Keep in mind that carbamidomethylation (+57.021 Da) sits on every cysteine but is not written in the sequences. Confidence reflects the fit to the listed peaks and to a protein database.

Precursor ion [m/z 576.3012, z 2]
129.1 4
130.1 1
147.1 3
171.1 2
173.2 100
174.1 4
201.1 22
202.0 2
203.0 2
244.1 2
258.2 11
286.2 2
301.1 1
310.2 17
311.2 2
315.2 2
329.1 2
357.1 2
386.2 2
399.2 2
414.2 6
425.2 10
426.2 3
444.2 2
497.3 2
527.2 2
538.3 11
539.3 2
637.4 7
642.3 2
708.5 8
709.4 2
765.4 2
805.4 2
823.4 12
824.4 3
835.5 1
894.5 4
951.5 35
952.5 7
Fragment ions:
* 173.2 = a2
* 951.5 = y9
* 201.1 = b2
* 310.2 = y2
* 823.4 = y7
* 258.2 = b3
* 538.3 = y4
* 425.2 = y3
* 708.5 = y6
* 952.5 = y9+i
* 637.4 = y5
* 894.5 = y8
* 129.1 = y1-H2O
* 147.1 = y1
* 805.4 = y7-H2O
* 497.3 = b6-H2O
* 329.1 = b4
* 539.3 = y4+i
* 444.2 = b5
Top hit: SLGADAVIDYK
Certainty: 99%
Modifications: none
Formula: C51H82N12O18
Theoretical neutral mass: 1150.5870 Da
Share of listed intensity explained: 84%
Bonds covered: 9 of 10
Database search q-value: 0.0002
Residues whose order the peaks leave open: S1-L2

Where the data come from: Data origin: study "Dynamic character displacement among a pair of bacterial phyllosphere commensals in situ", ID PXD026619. The study's record names Rhizobium sp. Leaf68 and Sphingomonas sp. Leaf257. The peptides come from proteins digested with trypsin. MS instrument: Orbitrap Fusion | fragmentation: HCD. Expect fragment mass errors of up to 0.5 m/z.